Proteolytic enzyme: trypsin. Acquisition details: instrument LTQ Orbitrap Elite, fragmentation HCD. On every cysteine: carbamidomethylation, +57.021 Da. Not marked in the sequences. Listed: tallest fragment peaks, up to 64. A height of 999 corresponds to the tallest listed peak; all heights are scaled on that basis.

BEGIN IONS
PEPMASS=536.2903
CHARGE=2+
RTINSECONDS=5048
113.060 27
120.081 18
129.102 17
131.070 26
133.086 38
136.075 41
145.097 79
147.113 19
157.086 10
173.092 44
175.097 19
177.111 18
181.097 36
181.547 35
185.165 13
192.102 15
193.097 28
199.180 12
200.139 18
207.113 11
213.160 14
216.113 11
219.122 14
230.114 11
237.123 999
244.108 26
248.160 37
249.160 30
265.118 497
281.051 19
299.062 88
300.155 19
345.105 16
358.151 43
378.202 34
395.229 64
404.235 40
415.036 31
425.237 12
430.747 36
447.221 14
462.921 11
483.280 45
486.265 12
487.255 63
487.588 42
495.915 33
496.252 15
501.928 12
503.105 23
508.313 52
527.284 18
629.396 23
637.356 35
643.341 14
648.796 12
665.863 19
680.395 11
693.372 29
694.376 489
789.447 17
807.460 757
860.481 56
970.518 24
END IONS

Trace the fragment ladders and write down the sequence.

With m/z 536.2903 and charge 2+, the precursor has a neutral mass of 1070.566 Da.

y ions read from the C-terminal end; the starting point is water plus a proton (19.018):
y1 147.113: +128.095 = K
y2 248.160: +101.047 = T
y3 395.229: +147.069 = F
y4 508.313: +113.084 = L/I
y5 637.356: +129.043 = E
y6 694.376: +57.020 = G
y7 807.460: +113.084 = L/I
y8 970.518: +163.058 = Y
Going from the last y ion to the whole peptide (MH+): 101.06 = T

b series from the N-terminal end, starting value H+ (1.007):
b2 265.118: +264.111 = a gap consistent with T + Y
b3 378.202: +113.084 = L/I

The matching peptide is TYIGEIFTK; 1070.565 Da is its calculated mass. These steps cannot tell L from I.

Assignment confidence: 99%
Peaks accounted for:
237.12	a_2
807.46	y_7
265.12	b_2
694.38	y_6
395.23	y_3
508.31	y_4
136.08	immonium Y
404.24	y_7^2
248.16	y_2
637.36	y_5
378.20	b_3
970.52	y_8
300.16	IGE internal
147.11	y_1
120.08	immonium F
527.28	p-H2O^2
129.10	y_1-H2O
789.45	y_7-H2O
447.22	GEIF internal